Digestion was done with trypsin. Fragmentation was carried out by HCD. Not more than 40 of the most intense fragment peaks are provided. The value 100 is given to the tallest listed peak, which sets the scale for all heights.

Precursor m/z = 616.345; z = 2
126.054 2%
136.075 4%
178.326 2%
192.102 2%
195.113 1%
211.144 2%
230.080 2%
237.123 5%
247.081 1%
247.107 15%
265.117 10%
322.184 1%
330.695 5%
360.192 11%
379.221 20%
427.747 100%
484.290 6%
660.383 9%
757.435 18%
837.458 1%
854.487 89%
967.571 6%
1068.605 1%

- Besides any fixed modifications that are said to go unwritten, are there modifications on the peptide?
  No, there is none to report.

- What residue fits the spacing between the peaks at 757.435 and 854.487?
  They sit 97.052 apart, and that matches proline (P) (residue mass 97.053).

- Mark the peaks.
  322.184 y2 +FR | 660.383 y5 +PQL | 330.695 y5^2 | 757.435 y6 +P | 379.221 y6^2 | 854.487 y7 +P | 427.747 y7^2 | 967.571 y8 +I | 484.290 y8^2 | 265.117 b2 +YT | 837.458 y7-NH3 | 247.107 b2-H2O | 360.192 b3-H2O | 237.123 a2 | 195.113 internal-PP | 211.144 internal-IP | 136.075 imm. Y

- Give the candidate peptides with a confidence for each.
  YTIPPPQLFR, confident

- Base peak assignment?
  The signal at m/z 427.747 corresponds to y7^2, namely the last 7 residues (PPPQLFR), charge 2+.

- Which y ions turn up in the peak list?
  y2, y5, y6, y7 and y8.

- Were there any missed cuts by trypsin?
  None.

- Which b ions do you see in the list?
  b2.